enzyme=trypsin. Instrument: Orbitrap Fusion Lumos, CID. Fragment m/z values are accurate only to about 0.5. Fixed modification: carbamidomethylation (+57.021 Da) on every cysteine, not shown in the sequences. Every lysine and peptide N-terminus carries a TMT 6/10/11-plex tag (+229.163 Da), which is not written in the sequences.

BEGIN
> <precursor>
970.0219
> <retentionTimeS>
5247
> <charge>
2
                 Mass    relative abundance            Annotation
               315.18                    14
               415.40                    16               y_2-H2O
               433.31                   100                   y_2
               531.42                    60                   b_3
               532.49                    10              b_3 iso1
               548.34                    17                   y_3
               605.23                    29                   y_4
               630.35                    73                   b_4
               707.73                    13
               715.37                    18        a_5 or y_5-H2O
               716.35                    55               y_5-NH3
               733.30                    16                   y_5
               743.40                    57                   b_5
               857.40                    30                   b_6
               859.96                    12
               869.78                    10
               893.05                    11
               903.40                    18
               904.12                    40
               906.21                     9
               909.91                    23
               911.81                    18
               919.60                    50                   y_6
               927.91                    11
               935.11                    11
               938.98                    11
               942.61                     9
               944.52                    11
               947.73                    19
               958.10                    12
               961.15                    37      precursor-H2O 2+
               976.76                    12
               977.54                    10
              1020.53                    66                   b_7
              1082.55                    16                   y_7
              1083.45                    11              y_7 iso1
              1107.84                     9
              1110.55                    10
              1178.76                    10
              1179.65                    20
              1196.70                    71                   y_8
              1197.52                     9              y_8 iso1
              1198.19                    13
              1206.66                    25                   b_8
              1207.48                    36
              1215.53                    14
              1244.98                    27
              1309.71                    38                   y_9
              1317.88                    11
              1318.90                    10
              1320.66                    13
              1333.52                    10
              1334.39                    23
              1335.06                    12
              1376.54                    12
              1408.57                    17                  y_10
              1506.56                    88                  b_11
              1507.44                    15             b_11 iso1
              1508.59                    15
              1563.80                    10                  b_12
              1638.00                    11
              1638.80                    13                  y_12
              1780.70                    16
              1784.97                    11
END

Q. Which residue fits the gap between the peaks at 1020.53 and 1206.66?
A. They sit 186.13 apart, and that matches tryptophan (W) (residue mass 186.08).

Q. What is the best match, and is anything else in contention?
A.
1. ATEVINYWQGDGK	very strong, 99%

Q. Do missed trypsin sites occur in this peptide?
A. No site was missed.